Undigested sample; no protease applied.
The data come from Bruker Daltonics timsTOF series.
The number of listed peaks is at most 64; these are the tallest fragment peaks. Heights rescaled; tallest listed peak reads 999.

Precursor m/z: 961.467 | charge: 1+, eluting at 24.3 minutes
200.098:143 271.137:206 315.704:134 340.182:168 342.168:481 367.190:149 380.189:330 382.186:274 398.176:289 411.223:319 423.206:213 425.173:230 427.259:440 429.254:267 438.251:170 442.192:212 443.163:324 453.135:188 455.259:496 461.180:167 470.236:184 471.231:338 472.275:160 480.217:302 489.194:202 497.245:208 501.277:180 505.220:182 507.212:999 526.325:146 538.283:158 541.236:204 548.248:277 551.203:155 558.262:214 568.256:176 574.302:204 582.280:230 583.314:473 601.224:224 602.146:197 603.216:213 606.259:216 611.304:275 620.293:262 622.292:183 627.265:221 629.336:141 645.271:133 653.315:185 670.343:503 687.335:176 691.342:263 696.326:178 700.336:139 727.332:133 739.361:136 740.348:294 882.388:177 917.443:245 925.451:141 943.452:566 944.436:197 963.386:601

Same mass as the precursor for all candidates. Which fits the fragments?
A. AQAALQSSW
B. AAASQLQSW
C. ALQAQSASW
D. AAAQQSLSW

Option: A; peptide: AQAALQSSW. Matching the b and y ions to the spectrum gives 9 for A, 1 for B, 1 for C and 4 for D.

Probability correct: 99%
Peaks accounted for: b2 (200.098), b3 (271.137), b4 (342.168), a5 (427.259), b5 (455.259), y4-H2O (489.194), y4 (507.212), b6 (583.314), y5 (620.293), b7-NH3 (653.315), b7 (670.343), y6 (691.342), b8-H2O (739.361), b8-NH3 (740.348), parent-H2O (943.452), parent-NH3 (944.436)